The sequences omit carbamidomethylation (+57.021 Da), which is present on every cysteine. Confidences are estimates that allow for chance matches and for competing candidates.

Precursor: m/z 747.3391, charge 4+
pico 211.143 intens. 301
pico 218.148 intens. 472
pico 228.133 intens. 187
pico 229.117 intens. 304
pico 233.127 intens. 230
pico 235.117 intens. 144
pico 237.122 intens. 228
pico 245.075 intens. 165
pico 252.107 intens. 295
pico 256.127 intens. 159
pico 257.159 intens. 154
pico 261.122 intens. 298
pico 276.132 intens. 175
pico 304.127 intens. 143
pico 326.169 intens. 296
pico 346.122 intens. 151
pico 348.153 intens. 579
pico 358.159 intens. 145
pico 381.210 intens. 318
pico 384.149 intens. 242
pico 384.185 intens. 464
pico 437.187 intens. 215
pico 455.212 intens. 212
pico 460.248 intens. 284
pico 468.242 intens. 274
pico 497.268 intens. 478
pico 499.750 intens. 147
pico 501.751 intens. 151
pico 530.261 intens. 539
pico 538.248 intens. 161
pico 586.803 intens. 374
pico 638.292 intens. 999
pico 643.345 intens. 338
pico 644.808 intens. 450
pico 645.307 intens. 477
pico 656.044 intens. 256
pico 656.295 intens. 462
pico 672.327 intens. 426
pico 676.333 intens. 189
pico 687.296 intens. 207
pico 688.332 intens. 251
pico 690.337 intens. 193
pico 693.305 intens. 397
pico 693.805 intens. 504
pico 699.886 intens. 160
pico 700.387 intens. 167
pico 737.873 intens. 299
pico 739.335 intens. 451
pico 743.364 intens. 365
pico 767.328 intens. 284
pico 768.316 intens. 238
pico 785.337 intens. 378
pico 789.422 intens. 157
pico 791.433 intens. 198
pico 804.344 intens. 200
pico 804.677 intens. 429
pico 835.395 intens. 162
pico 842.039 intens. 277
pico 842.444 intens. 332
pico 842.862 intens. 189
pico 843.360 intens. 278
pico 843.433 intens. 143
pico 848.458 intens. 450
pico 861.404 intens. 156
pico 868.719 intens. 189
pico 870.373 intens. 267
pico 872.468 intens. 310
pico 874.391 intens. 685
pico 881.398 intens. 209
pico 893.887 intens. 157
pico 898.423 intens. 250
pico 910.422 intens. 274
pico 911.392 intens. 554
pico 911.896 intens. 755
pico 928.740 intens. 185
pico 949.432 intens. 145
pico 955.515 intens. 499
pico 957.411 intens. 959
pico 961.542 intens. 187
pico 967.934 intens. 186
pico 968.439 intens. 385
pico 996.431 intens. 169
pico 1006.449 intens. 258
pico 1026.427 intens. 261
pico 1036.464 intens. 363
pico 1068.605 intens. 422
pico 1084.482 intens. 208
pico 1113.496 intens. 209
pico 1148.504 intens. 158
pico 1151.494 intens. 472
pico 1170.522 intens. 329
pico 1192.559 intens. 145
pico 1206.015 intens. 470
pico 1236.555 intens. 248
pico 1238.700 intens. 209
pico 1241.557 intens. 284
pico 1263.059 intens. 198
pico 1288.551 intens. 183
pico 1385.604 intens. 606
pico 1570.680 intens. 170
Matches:
#1 TTYPIDETMIHNGQPHDSNFGYSYAK - confident, 99%
Molecular formula: C132H188N34O44S | Theoretical neutral mass: 2985.3239 Da | Precursor mass error: +1.1 ppm | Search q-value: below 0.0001 | Protein: GDP-L-fucose synthase (GFUS, A0A671VRG1) | Location: 175-200 | Species: Sparus aurata | Measured neutral mass: 2985.327 Da | Residues whose order the peaks leave open: E7-M9, G13-Q14, F20-Y22, A25-K26
Interpreted peaks: 218.148 y2+ +AK; 381.210 y3+ +Y; 468.242 y4+ +S; 835.395 y7+ +FGY; 949.432 y8+ +N; 1036.464 y9+ +S; 1151.494 y10+ +D; 1288.551 y11+ +H; 1385.604 y12+ +P; 693.305 y12++; 1570.680 y14+ +GQ; 842.862 y15++ +N; 911.392 y16++ +H; 967.934 y17++ +I; 1148.504 y20++ +ETM; 1206.015 y21++ +D; 804.344 y21+++; 842.039 y22+++ +I; 874.391 y23+++ +P; 656.044 y23++++; 928.740 y24+++ +Y; 348.153 b3-H2O+; 326.169 int PID; 346.122 int DET; 358.159 int IDE; 437.187 int HNGQ; 455.212 int PIDE; 687.296 int PIDETM; 656.295 y23++++ isotope; 693.805 y12++ isotope; 804.677 y21+++ isotope; 843.360 y15++ isotope; 911.896 y16++ isotope; 968.439 y17++ isotope

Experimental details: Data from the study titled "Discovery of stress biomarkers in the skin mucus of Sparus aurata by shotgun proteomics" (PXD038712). Sample from Sparus aurata. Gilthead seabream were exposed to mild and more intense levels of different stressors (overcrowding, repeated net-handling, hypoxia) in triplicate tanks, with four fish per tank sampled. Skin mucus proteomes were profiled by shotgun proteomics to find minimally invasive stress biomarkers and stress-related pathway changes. Sample details: material: skin mucus; treatment: hypoxia. Enzyme used for proteolysis: trypsin. The mass spectrometer used for acquisition was Q Exactive.